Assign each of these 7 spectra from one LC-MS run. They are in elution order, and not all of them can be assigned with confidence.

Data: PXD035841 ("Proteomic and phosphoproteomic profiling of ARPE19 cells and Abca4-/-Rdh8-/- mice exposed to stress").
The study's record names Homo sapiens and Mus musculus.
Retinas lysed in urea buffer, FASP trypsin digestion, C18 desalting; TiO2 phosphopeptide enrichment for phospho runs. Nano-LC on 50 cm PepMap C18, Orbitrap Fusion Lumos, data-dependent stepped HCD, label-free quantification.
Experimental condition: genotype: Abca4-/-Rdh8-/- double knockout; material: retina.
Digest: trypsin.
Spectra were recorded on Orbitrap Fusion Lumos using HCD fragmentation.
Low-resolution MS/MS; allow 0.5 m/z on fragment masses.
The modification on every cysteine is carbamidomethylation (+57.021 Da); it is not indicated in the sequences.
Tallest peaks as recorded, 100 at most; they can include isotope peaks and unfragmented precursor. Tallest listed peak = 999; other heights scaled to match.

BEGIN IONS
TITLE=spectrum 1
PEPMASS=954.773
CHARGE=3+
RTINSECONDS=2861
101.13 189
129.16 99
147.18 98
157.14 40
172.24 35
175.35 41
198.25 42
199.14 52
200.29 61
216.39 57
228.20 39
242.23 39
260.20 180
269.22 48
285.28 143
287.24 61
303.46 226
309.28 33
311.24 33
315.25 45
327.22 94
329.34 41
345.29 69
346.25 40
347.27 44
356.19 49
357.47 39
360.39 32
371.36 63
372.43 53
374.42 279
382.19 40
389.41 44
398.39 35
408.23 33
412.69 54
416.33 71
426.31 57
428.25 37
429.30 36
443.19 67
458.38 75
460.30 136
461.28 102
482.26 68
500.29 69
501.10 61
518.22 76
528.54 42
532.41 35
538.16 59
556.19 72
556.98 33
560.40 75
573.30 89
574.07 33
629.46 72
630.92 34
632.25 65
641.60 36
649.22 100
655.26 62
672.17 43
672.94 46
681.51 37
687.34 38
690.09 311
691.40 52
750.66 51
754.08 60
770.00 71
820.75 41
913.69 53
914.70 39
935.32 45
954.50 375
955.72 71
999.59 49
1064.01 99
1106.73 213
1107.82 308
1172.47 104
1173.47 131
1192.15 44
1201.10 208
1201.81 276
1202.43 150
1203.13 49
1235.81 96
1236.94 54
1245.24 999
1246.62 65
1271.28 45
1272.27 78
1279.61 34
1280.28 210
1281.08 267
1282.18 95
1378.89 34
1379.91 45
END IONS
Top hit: SSQASGMSEQASATCPPRDPEQVAELK at M+1 [0.45]; alternatively SSQASGMSEQ[+0.9840]ASATCPPRDPEQVAELK [0.40]; alternatively anything else [0.15]
Ions assigned, assuming the first: 129.16 y1-H2O; 147.18 y1; 157.14 b2-H2O; 260.20 y2; 285.28 b3-H2O; 356.19 b4-H2O; 371.36 y3-H2O; 374.42 b4; 389.41 y3; 460.30 y4; 500.29 b6-H2O; 518.22 b6; 649.22 b7; 687.34 y6; 690.09 y12^2; 770.00 y13^2; 913.69 y8; 914.70 y8 13C; 1064.01 y19^2; 1172.47 y21^2; 1201.10 y22^2; 1201.81 b23^2; 1235.81 y23-H2O^2; 1280.28 y24^2

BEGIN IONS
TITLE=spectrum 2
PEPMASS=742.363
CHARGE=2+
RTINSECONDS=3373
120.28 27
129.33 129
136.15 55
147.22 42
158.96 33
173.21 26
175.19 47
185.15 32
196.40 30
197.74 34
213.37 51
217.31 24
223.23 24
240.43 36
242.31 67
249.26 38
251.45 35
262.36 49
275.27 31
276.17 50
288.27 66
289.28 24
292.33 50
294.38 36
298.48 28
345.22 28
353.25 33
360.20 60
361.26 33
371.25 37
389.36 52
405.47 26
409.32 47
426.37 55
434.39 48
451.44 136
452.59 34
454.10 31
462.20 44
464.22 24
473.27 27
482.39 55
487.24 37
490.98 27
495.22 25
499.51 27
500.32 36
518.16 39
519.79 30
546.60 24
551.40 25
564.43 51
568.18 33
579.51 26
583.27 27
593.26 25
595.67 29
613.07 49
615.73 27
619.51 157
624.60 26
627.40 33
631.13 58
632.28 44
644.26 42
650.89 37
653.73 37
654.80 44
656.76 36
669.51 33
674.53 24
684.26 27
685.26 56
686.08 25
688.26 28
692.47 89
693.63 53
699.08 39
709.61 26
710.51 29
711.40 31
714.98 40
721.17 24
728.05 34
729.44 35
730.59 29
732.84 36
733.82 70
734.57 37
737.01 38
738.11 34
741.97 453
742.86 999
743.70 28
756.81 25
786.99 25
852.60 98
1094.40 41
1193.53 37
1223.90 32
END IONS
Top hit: GTTEEICQIYLR at M+1 [0.90]
Ions assigned: 136.15 imm Y; 158.96 b2; 175.19 y1; 242.31 b3-H2O; 288.27 y2; 371.25 b4-H2O; 389.36 b4; 451.44 y3; 452.59 y3 13C; 500.32 b5-H2O; 518.16 b5; 564.43 y4; 674.53 y5-H2O; 692.47 y5; 732.84 prec-H2O^2; 733.82 prec-NH3^2; 852.60 y6

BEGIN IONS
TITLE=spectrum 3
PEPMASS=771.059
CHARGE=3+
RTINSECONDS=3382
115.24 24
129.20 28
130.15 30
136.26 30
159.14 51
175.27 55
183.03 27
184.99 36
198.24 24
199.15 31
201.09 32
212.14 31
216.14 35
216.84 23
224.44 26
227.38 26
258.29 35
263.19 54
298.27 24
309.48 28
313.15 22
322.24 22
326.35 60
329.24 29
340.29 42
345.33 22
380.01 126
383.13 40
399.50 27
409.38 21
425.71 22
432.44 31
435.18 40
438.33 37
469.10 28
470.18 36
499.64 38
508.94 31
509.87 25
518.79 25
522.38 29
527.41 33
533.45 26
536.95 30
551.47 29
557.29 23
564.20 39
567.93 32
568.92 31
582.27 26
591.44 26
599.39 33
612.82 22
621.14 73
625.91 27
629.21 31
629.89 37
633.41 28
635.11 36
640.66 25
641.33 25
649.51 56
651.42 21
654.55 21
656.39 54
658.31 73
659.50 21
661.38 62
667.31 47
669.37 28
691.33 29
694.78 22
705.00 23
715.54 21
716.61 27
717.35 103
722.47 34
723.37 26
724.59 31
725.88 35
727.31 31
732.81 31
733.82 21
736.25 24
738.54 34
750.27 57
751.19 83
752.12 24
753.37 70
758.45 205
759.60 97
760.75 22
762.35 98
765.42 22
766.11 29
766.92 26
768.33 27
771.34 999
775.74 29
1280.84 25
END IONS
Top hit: VPEIEVTVEGPNNSSPQTSAVR at M+1 [0.70]; alternatively VPEIEVTVEGPN[+0.9840]NSSPQTSAVR [0.10]; alternatively VPEIEVTVEGPNN[+0.9840]SSPQTSAVR [0.05]
Ions assigned, assuming the first: 175.27 y1; 298.27 a3; 345.33 y3; 380.01 y7^2; 432.44 y4; 533.45 y5; 658.31 y13^2; 661.38 y6; 667.31 b6; 722.47 y14^2; 758.45 y7; 759.60 y7 13C

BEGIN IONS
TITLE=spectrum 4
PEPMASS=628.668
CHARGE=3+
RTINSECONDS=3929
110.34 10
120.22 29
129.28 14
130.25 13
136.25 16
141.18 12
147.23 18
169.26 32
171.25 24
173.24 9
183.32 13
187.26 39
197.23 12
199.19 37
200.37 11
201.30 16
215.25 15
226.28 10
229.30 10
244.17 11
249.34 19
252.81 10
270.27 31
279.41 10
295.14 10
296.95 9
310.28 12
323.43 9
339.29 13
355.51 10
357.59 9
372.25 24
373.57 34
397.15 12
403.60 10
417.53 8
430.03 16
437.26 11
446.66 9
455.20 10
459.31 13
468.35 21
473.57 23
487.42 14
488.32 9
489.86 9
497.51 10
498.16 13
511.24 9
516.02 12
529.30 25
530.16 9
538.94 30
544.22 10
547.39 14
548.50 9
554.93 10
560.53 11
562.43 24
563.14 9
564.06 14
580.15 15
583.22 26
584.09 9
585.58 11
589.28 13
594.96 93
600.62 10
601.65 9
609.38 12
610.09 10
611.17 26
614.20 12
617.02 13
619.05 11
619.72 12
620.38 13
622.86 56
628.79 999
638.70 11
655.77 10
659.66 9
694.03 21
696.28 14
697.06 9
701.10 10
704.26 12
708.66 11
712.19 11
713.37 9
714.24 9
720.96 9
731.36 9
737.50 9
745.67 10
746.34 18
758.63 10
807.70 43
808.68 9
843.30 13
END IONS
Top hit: TPAPLQHLDTLLDGTYK at M+1 [0.70]; alternatively TPAPLQ[+0.9840]HLDTLLDGTYK [0.15]; alternatively anything else [0.15]
Ions assigned, assuming the first: 136.25 imm Y; 147.23 y1; 199.19 b2; 270.27 b3; 310.28 y2; 373.57 b7^2; 430.03 b8^2; 468.35 y4; 487.42 b9^2; 538.94 y14^3; 708.66 b13^2; 807.70 y14^2

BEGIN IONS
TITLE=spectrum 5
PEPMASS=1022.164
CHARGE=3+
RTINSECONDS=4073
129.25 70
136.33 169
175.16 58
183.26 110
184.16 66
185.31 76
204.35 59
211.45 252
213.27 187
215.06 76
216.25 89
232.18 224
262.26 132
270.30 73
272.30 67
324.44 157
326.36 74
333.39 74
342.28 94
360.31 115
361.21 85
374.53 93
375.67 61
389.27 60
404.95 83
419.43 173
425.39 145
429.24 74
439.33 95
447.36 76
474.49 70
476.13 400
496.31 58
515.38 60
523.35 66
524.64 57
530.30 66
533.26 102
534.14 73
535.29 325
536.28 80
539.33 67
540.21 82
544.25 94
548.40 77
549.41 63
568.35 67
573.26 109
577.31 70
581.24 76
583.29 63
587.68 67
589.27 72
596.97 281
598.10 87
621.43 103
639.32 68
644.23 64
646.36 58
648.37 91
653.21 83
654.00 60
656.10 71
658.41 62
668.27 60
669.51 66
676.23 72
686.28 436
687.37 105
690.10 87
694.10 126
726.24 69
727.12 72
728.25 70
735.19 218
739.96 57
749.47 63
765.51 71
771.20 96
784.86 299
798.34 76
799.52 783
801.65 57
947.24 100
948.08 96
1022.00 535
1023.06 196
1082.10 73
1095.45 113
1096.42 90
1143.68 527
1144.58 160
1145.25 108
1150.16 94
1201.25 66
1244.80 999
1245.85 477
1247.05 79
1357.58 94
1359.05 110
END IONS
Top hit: THTLQLANTDPLYPDFSTTANNICIDK at M+1 [0.85]; alternatively anything else [0.15]
Ions assigned: 262.26 y2; 535.29 y4; 536.28 y4 13C; 548.40 b10^2; 581.24 b5; 596.97 b11^2; 648.37 y5; 653.21 b12^2; 735.19 b13^2; 765.51 b7; 798.34 y14^2; 947.24 y8; 1095.45 b10; 1096.42 b10 13C; 1150.16 y20^2

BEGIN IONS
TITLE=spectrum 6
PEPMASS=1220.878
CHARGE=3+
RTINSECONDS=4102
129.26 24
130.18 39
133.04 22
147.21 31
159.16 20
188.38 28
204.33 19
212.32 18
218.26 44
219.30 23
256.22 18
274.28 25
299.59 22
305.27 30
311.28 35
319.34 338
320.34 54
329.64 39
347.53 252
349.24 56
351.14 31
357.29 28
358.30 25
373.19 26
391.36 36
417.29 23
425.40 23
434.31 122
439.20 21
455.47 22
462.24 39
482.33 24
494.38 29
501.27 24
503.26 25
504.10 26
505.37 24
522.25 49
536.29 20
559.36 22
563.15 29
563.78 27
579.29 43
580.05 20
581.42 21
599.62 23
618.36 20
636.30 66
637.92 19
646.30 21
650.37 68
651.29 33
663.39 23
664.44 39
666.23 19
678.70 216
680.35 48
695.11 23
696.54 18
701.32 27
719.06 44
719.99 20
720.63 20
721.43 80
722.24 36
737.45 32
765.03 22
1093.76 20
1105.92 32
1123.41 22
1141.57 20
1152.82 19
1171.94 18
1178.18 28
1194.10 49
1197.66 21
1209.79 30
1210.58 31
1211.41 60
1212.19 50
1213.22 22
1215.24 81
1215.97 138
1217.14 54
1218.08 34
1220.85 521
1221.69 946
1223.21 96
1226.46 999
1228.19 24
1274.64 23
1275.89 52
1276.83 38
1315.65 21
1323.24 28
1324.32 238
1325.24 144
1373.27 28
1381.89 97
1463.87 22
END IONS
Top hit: CWSSDTYNPVPGVMHGVPSSNNYQ[+0.9840]GGFGTTLMAK [0.75]; alternatively CWSSDTYNPVPGVMHGVPSSNN[+0.9840]YQGGFGTTLMAK [0.05]; alternatively anything else [0.20]
Ions assigned, assuming the first: 130.18 y1-NH3; 147.21 y1; 159.16 imm W; 218.26 y2; 319.34 a2; 349.24 y3; 434.31 b3; 503.26 b4-H2O; 636.30 b5; 664.44 y6; 721.43 y7; 722.24 y7 13C; 737.45 b6; 1194.10 b22^2; 1210.58 b10; 1215.24 prec-H2O^3; 1226.46 y24^2; 1274.64 y12; 1324.32 y26^2

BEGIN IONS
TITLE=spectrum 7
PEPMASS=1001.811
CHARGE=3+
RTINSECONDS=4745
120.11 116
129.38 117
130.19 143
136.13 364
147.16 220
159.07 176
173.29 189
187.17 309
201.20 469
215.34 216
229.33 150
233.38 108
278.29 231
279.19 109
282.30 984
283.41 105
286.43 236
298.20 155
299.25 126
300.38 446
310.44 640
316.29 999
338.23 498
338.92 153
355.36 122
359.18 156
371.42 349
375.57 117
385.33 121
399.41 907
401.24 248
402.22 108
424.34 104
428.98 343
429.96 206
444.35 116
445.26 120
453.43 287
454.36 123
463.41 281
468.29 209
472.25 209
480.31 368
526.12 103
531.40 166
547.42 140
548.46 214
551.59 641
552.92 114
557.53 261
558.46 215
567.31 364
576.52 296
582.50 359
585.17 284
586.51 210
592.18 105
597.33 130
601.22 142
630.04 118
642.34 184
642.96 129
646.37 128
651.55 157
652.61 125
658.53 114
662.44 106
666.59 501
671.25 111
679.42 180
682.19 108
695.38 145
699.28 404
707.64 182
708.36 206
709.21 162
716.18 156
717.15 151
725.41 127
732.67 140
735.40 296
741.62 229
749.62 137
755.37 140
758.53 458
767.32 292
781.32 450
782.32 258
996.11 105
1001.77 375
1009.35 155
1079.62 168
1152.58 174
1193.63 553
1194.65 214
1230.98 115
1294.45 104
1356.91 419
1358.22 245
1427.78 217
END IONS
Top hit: ISVVWNDDDSSTLTIYNANIDDAGIYK at M+1 [0.65]; alternatively ISVVWN[+0.9840]DDDSSTLTIYNANIDDAGIYK [0.15]; alternatively anything else [0.20]
Ions assigned, assuming the first: 130.19 y1-NH3; 136.13 imm Y; 147.16 y1; 159.07 imm W; 173.29 a2; 201.20 b2; 282.30 b3-H2O; 300.38 b3; 310.44 y2; 399.41 b4; 463.41 y4-NH3; 480.31 y4; 551.59 y5; 666.59 y6; 699.28 b6; 735.40 y13^2; 758.53 b14-H2O^2; 781.32 y7; 782.32 y7 13C; 1079.62 y10; 1152.58 y21^2; 1193.63 y11; 1194.65 y11 13C; 1356.91 y12